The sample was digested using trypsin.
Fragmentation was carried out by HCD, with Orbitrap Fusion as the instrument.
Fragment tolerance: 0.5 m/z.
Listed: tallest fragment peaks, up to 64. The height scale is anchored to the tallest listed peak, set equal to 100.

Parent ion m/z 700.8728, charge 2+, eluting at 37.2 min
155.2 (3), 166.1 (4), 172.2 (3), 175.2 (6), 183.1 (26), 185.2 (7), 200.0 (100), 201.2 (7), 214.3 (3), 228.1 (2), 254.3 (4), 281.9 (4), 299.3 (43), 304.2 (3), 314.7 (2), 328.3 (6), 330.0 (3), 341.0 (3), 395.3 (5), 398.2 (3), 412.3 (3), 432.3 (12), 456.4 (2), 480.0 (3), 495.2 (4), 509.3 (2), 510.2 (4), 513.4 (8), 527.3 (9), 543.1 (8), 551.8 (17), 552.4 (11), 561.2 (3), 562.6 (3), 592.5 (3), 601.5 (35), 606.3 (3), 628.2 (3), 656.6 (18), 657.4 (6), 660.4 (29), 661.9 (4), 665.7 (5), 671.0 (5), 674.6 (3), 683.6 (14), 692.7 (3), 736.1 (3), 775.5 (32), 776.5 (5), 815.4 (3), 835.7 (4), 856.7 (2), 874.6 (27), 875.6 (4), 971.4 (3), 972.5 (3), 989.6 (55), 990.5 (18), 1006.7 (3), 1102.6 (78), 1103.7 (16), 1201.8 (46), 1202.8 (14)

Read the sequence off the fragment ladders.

The precursor, m/z 700.8728 with charge state 2+, has neutral mass 1399.731 Da.

y ions, from the C-terminus, starting at water plus a proton (19.018):
y1 175.2: +156.2 = R
y2 304.2: +129.0 = E
y3 432.3: +128.1 = K/Q
y5 660.4: +228.1 = possibly D + L/I, or E + V, or M + P, or N + N
y6 775.5: +115.1 = D
y7 874.6: +99.1 = V
y8 989.6: +115.0 = D
y9 1102.6: +113.0 = L/I
y10 1201.8: +99.2 = V
MH+ exceeds the last y ion by 198.9, corresponding to possibly A + K/Q

b series, N-terminal residue first, counted from a proton (1.007):
b2 200.0: +199.0 = possibly A + K/Q
b3 299.3: +99.3 = V
b4 412.3: +113.0 = L/I
b5 527.3: +115.0 = D

Sequence with mass gaps: [199.0 Da]VLDVD[228.1 Da](K/Q)ER. Leu and Ile weigh the same, so both are written L.

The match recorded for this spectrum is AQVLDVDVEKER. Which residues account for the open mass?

199.0 = AQ (calculated 199.096)
228.1 = VE (calculated 228.111)
Whole peptide: calculated 1399.731 Da, measured 1399.731.

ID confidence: high, 99%
Fragment ions:
| m/z | ion |
|---|---|
| 172.2 | a2 |
| 175.2 | y1 |
| 183.1 | b2-NH3 |
| 200.0 | b2 |
| 299.3 | b3 |
| 304.2 | y2 |
| 395.3 | b4-NH3 |
| 412.3 | b4 |
| 432.3 | y3 |
| 509.3 | b5-H2O |
| 510.2 | b5-NH3 |
| 527.3 | b5 |
| 551.8 | y9(2+) |
| 601.5 | y10(2+) |
| 656.6 | y11-H2O(2+) |
| 660.4 | y5 |
| 775.5 | y6 |
| 776.5 | y6 M+1 |
| 874.6 | y7 |
| 875.6 | y7 M+1 |
| 989.6 | y8 |
| 990.5 | y8 M+1 |
| 1102.6 | y9 |
| 1103.7 | y9 M+1 |
| 1201.8 | y10 |
| 1202.8 | y10 M+1 |